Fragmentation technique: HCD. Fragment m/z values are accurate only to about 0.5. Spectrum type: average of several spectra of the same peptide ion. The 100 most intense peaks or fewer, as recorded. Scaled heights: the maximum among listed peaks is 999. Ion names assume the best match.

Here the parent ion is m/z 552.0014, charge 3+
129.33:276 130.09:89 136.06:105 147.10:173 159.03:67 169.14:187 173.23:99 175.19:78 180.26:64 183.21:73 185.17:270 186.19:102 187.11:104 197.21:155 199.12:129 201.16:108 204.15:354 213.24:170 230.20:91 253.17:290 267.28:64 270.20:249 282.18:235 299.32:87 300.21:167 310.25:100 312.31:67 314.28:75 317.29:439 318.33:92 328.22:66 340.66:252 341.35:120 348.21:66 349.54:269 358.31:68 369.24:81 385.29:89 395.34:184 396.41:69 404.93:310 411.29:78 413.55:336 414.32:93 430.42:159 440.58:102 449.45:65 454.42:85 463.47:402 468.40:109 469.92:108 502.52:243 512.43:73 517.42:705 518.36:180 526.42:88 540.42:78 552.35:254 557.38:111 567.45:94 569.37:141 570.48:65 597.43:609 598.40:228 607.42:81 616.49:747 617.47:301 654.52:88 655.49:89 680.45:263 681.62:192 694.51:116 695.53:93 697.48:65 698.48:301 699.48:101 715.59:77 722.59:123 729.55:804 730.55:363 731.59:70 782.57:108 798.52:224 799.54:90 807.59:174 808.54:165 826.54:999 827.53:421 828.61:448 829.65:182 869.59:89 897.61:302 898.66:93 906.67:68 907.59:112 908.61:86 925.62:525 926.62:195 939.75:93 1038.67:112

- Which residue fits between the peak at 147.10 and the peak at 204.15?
  Measured gap 57.05 versus residue mass 57.02: a match to glycine (G).

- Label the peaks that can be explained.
  y1: 147.10
y2: 204.15
y3: 317.29
y4: 430.42
y5: 517.42
y6: 616.49
y7: 729.55
y8: 828.61
b2: 270.20
b4: 468.40
b5: 597.43
b6: 698.48
b7: 826.54
b7 2+: 413.55
b8: 925.62
b8 2+: 463.47
b9: 1038.67
b6-H2O: 680.45
b7-H2O 2+: 404.93
b8-H2O: 907.59
y3-H2O or b5 2+: 299.32
b10 2+ or a5: 569.37
y5 iso1: 518.36
b5 iso1: 598.40
y6 iso1: 617.47
b6 iso1: 699.48
y7 iso1: 730.55
b7 iso1: 827.53
y8 iso1: 829.65
b8 iso1: 926.62

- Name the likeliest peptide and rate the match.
  1) IRPTETQVLVSILGK | 99%